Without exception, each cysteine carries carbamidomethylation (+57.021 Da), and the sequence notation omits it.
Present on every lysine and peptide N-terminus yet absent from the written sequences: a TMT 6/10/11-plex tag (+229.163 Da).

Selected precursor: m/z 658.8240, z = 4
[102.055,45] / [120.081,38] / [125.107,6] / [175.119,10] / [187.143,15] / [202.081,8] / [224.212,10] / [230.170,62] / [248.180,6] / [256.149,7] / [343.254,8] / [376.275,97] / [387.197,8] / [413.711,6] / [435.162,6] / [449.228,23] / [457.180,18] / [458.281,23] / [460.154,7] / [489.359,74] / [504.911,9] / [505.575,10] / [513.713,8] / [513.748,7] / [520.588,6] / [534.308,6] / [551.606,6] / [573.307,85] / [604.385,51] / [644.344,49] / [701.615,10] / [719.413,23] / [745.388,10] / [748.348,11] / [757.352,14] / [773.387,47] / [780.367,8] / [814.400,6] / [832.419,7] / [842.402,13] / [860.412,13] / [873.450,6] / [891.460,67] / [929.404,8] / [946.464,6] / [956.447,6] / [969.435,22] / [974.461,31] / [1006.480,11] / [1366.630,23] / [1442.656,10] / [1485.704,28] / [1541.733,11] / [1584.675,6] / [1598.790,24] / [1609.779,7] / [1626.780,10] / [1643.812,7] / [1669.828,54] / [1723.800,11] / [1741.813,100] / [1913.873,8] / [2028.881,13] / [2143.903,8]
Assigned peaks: no ion series assigned
ID: no reliable match

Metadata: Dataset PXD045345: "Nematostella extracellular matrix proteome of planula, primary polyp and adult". The sample analysed here came from Nematostella vectensis. Sample details: material: decellularized mesoglea (extracellular matrix). Peptides were generated by digestion with trypsin. Mass spectrometer: Q Exactive.